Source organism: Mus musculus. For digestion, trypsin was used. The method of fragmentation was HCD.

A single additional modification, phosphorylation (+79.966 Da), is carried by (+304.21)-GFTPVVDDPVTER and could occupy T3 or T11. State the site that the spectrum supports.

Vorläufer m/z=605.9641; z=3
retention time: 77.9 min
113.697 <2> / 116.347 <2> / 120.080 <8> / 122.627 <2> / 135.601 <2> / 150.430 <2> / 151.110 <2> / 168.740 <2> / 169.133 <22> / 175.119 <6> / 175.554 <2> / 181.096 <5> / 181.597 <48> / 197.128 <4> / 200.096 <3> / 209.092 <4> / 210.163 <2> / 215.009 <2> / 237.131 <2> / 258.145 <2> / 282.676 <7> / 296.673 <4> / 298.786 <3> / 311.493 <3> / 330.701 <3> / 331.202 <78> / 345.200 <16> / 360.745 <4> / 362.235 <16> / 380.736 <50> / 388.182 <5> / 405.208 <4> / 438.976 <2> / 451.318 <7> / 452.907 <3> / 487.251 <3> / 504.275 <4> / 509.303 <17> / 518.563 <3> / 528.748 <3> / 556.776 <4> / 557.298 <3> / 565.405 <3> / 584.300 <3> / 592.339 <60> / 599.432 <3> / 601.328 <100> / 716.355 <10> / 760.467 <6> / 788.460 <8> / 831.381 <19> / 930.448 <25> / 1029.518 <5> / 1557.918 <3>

The location is T3: (+304.21)-GFT(+79.97)PVVDDPVTER. With the modification on T3 there is a fit to y5+ at 601.328, y7+ at 831.381 and y8+ at 930.448; with it on T11 there is not.

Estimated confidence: 0.99
Peak identities: 175.119 y1+, 405.208 y3+, 504.275 y4+, 601.328 y5+, 716.355 y6+, 831.381 y7+, 930.448 y8+, 1029.518 y9+, 362.235 b1+, 509.303 b2+, 388.182 y3-NH3+, 487.251 y4-NH3+, 584.300 y5-NH3+, 592.339 b3-H3PO4+, 788.460 b5-H3PO4+, 169.133 int PV-CO, 197.128 int PV, 120.080 imm F